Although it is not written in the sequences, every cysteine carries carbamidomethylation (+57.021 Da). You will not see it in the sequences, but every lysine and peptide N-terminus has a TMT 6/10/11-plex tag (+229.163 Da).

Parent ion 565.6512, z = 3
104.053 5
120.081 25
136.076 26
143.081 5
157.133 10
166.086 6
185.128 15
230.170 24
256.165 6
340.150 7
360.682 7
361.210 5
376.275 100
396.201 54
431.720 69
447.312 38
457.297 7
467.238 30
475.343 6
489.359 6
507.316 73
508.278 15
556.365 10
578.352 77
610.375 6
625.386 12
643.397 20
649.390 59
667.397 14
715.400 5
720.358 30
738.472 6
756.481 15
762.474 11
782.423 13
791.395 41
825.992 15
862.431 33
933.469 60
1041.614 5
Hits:
- MFPDAAALAAMK (high)
Error: +1.0 ppm | Bonds covered: 10 of 11
Annotation:
Imm-M 104.05
Imm-F 120.08
internal AA 143.08
internal AL-28 157.13
internal AL 185.13
intact tag 230.17
internal AAL 256.17
b1 361.21
y1 376.28
y2 507.32
b2 508.28
y3 578.35
y4 649.39
b4 720.36
y5 762.47
b5 791.40
b6 862.43
b7 933.47

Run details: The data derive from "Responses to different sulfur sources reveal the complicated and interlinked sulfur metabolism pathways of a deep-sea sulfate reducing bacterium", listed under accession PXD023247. The sample under study is from Oceanidesulfovibrio marinus. Experimental condition: run type: fraction series; strain: CS1; material: cells. Proteolytic enzyme: trypsin. Instrument: Q Exactive Plus, HCD.